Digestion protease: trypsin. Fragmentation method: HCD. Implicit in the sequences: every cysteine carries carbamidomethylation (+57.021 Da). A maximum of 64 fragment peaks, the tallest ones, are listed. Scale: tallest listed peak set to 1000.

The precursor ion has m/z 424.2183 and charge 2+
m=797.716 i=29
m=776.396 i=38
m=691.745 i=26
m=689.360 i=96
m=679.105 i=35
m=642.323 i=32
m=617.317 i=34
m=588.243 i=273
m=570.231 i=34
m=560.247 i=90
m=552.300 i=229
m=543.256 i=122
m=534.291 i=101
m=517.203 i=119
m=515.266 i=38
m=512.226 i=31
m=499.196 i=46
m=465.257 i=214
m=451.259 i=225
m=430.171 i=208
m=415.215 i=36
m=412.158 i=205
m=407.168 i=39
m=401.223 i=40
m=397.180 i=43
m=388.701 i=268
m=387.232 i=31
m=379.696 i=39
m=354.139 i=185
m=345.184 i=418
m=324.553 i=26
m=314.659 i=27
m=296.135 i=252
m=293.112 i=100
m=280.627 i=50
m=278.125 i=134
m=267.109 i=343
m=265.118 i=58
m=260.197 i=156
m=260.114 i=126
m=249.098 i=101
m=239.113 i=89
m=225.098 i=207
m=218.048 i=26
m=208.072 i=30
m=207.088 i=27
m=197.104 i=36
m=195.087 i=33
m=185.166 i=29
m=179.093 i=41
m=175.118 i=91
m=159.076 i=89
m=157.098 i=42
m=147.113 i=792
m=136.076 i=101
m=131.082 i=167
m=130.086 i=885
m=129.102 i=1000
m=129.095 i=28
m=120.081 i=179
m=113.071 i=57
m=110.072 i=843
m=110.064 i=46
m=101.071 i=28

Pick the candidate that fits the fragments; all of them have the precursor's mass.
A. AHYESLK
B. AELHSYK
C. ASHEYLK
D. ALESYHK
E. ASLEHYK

C

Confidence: 95%
Peak annotations: y1 +K at 147.113, y2 +L at 260.197, y4 +EY at 552.300, y5 +H at 689.360, y5^2+ at 345.184, y6 +S at 776.396, y6^2+ at 388.701, b2 +AS at 159.076, b3 +H at 296.135, b5 +EY at 588.243, y1-H2O at 129.102, y1-NH3 at 130.086, y4-H2O at 534.291, y6-H2O^2+ at 379.696, b3-H2O at 278.125, b4-H2O at 407.168, b5-H2O at 570.231, a2 at 131.082, a5 at 560.247, precursor-H2O^2+ at 415.215, internal-SH-CO at 197.104, internal-SH-H2O at 207.088, internal-SH at 225.098, internal-HE-CO at 239.113, internal-HE-H2O at 249.098, internal-EY-CO at 265.118, internal-HE at 267.109, internal-EY at 293.112, internal-SHE at 354.139, internal-HEY-H2O at 412.158, internal-HEY at 430.171, internal-SHEY at 517.203, internal-HEYL at 543.256, imm(H) at 110.072, imm(Y) at 136.076